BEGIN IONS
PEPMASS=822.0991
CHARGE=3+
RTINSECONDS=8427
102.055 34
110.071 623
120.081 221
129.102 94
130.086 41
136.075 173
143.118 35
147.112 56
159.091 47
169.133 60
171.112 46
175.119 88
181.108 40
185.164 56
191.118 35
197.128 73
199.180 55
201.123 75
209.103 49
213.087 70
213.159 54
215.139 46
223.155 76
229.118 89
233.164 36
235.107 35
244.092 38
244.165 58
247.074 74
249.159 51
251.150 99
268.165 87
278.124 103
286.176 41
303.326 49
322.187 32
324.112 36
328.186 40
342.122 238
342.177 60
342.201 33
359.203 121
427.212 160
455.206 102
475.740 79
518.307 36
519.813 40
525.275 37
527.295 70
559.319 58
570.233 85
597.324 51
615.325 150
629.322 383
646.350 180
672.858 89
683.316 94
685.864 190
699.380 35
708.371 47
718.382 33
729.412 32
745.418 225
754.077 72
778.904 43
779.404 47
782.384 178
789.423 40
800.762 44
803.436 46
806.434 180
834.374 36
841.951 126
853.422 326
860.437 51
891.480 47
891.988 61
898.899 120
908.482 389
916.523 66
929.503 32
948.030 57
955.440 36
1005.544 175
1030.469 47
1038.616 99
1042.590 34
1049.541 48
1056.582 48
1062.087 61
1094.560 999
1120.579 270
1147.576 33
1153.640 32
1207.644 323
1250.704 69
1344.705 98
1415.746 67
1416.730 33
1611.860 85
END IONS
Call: M(ox)GHIDLVAPVAHIWYVSSLPSR
Estimated probability: 0.99
PTMs: oxidation on M1
Calculated monoisotopic mass: 2463.2733 Da
Backbone bonds with an ion: 18 of 21
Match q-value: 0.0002
Neutral mass: 2463.275 Da
Order taken from the database: M1-G2, S18-L19, P20-S21
Identified fragments: y_1 (175.119), y_3 (359.203), y_5 (559.319), y_6 (646.350), y_7 (745.418), y_8 (908.482), y_9 (1094.560), y_10 (1207.644), y_11 (1344.705), y_11^2 (672.858), y_12 (1415.746), y_12^2 (708.371), y_14 (1611.860), y_14^2 (806.434), y_15^2 (841.951), y_16^2 (891.480), y_17^2 (948.030), y_18^2 (1005.544), y_19^2 (1062.087), y_20^3 (754.077), b_3 (342.122), b_4 (455.206), b_5 (570.233), b_6 (683.316), b_7 (782.384), b_8 (853.422), b_8^2 (427.212), b_9^2 (475.740), b_10 (1049.541), b_10^2 (525.275), b_11 (1120.579), b_12^2 (629.322), b_13^2 (685.864), b_14^2 (778.904), b_15^2 (860.437), y_3-NH3 (342.177), b_3-CH4SO (278.124), b_3-H2O (324.112), b_7-CH4SO (718.382), b_8-CH4SO (789.423), b_11-CH4SO (1056.582), precursor-CH4SO^3 (800.762), internal VA-CO (143.118), internal PV-CO (169.133), internal VA (171.112), internal AH-CO (181.108), internal LV-CO (185.164), internal PV (197.128), internal SL (201.123), internal AH (209.103), internal LV (213.159), internal HI-CO (223.155), internal ID (229.118), internal HI (251.150), internal VAP (268.165), internal AHI (322.187), internal DLV (328.186), internal IDL (342.201), internal PVAHI (518.307), immonium H (110.071), immonium Y (136.075), immonium W (159.091), b_14^2 isotope (779.404), y_16^2 isotope (891.988)
Looks chimeric with: MDFPDPVISVAVEPK, charge 2, m/z 822.42; its peaks: y_1 (147.112), y_2 (244.165), b_2 (247.074), y_7 (729.412), y_10 (1038.616), y_11 (1153.640), y_12 (1250.704)

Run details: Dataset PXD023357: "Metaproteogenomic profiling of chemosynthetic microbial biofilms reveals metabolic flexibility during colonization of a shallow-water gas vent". Sample details: organism: microbial mat metagenome (Epsilon- and Gammaproteobacteria); material: filamentous microbial biofilm; setting: shallow-water marine gas vent, about 3 m depth; extract: total protein, Laemmli buffer and urea, in-gel trypsin digest; method: label-free nanoLC-MS/MS, C18, Q Exactive HF, data-dependent acquisition. Proteins were subjected to digestion with trypsin.